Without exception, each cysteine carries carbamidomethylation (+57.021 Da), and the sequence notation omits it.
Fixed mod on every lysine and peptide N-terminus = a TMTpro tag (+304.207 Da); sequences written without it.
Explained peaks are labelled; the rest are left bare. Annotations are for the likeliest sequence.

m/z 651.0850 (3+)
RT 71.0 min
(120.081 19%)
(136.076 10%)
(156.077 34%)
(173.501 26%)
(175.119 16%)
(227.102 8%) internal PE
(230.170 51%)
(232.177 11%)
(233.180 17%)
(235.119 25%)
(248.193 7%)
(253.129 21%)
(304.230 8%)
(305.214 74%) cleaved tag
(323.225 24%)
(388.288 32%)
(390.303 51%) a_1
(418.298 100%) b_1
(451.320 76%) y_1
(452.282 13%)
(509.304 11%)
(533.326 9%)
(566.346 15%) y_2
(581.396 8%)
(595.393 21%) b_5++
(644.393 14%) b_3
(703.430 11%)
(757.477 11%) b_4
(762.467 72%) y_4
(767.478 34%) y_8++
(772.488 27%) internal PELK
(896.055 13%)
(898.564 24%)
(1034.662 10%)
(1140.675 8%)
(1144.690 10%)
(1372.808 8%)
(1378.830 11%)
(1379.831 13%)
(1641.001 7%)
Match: LPELKPVDK
Probability correct: 99%
Runners-up: nothing close
Backbone bonds with an ion: 6 of 8 | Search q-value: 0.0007 | From protein: ATP-binding cassette sub-family F member 3 (Abcf3, Q66H39) | Residues the ladder does not order: P2-E3, P6-V7

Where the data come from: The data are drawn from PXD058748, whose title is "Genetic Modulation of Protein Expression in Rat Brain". In terms of species, the sample is from Rattus norvegicus. Conditions of this sample: material: whole brain. Proteolytic enzyme: trypsin. Acquisition details: instrument Orbitrap Fusion, fragmentation HCD.